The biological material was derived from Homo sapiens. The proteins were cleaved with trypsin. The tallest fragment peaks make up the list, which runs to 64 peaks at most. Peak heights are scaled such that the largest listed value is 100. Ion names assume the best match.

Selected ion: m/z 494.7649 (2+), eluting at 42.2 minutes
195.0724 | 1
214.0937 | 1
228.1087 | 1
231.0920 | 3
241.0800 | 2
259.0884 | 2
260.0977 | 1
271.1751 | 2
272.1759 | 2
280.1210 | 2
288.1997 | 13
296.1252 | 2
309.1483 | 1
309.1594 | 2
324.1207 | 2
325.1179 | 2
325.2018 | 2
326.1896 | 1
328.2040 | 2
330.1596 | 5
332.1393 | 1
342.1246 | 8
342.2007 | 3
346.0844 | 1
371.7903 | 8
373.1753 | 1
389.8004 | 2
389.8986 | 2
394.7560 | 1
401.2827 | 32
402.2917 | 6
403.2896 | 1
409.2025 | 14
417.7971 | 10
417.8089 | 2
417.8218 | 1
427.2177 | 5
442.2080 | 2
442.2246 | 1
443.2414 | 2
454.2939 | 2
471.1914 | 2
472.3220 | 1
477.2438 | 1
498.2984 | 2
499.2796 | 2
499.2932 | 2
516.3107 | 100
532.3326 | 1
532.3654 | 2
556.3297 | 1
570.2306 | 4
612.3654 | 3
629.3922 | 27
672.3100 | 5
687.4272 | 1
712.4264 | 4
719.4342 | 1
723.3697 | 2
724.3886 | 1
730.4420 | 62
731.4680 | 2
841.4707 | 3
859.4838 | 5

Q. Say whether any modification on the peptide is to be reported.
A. Modifications to report: none.

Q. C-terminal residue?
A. Residue: arginine (R).

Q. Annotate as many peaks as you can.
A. 231.0920: a2, 241.0800: b2-H2O, 259.0884: b2, 271.1751: y2-NH3, 288.1997: y2, 332.1393: a3, 342.1246: b3-H2O, 342.2007: internal IDI, 401.2827: y3, 498.2984: y4-H2O, 499.2796: y4-NH3, 516.3107: y4, 570.2306: b5-H2O, 612.3654: y5-NH3, 629.3922: y5, 712.4264: y6-H2O, 730.4420: y6, 841.4707: y7-H2O, 859.4838: y7

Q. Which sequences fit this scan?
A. EETIDILR (firm, 99%)

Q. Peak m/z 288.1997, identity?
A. The signal at m/z 288.1997 corresponds to y2, namely the last 2 residues (LR), charge 1+.